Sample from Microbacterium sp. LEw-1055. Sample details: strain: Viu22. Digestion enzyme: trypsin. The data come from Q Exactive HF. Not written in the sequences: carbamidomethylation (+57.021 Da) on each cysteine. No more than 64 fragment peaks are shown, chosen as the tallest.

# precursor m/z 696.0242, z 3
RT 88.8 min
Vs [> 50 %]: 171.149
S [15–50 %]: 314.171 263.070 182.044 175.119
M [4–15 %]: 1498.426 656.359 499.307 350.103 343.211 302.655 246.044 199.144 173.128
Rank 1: VVDM(ox)SDLGAVAAALEERPAR
Estimated confidence: probable, 90%
Formula: C87H148N26O31S
Monoisotopic mass: 2085.0525 Da
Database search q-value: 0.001
Assignments: 171.149 = a2, 175.119 = y1, 263.070 = DM(ox) internal, 314.171 = b3, 199.144 = b2, 499.307 = y4, 350.103 = DM(ox)S internal, 343.211 = y3